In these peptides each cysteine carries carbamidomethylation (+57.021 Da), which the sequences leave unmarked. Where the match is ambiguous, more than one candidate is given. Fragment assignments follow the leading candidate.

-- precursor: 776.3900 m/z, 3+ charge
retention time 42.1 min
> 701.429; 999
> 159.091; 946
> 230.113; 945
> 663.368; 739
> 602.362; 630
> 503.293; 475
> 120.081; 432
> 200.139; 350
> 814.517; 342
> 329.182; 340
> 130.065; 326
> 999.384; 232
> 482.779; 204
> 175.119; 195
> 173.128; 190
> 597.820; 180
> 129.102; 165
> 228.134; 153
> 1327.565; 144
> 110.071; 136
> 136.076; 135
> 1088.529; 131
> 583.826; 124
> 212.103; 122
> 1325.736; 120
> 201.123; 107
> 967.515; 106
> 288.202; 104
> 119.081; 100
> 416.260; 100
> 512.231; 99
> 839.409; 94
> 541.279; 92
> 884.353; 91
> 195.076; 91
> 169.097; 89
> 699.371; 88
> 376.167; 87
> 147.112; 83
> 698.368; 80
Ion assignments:
mz,ion
701.429,y6
159.091,imm(W)
230.113,b2
602.362,y5
503.293,y4
200.139,int(QV-CO)
814.517,y7
329.182,b3
175.119,y1
228.134,int(QV)
1327.565,b12
212.103,b2-H2O
288.202,y2
416.260,y3
512.231,int(PLGED)
ID: TQVPLGEDEQDDWIVVSQLR
Assignment confidence: very high, 99%
PTMs: none
Molecular formula: C101H159N27O36
Precursor mass error: +1.7 ppm
Intensity explained: 58%
Bond coverage: 10 of 19
Protein match: Tyrosine-protein kinase receptor UFO (AXL, P30530)
Residues: 84-103
Species: Homo sapiens
Precursor neutral mass: 2326.148 Da
Order not shown by the fragments: T1-Q2, P4-D12

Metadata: Sample organism: Homo sapiens. The sample: material: urine; clinical group: healthy; extract: protein fraction (ultrafiltration retentate, digested); fraction: fraction 3-5; method: LC-MS/MS, Q Exactive. The fragmentation method was HCD.